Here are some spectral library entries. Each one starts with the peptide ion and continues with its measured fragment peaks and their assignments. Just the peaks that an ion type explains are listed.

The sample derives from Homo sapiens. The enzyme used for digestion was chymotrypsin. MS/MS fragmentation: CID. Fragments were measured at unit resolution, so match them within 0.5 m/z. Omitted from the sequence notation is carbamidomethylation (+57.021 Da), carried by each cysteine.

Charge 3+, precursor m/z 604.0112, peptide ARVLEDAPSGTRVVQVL
231.23 55 y2
341.28 35 y3-H2O
359.25 76 y3
360.18 19 y3 13C
458.29 26 y4
521.64 143 b15-H2O+++ or b15-NH3+++
527.52 359 b15+++
551.31 95 b5-H2O
560.65 668 b16+++
627.55 29 b12++
677.07 126 b13++ or y13-H2O++
684.54 30 b6
726.67 616 b14++
755.43 50 b7
756.42 19 b7 13C
781.41 32 b15-H2O++
790.73 999 b15++
840.22 577 b16++
Chance of being right: 0.99

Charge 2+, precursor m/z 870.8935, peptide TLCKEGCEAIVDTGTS
480.26 174 y5
561.30 182 y6-H2O
579.29 344 y6
632.30 129 b5
692.34 142 y7
739.46 353 b13++
768.02 121 b14++
818.47 435 b15++
861.84 617 precursor-H2O++
978.42 170 b8
1049.47 241 b9
1162.55 999 b10
1163.56 274 b10 13C
1261.62 938 b11
1262.64 268 b11 13C
1376.60 274 b12
Chance of being right: 0.99

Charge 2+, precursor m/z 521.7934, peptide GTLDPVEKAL
254.17 123 b3-H2O
331.20 105 y3
387.21 419 b4
456.26 817 b9++ or a5
460.31 94 y4
512.76 999 precursor-H2O++
583.39 86 b6
656.42 774 y6
657.45 243 y6 13C
712.29 168 b7
754.41 142 y7-NH3
771.46 352 y7
772.39 77 y7 13C
840.40 210 b8
884.51 75 y8
911.50 858 b9
912.50 199 b9 13C
Chance of being right: 0.99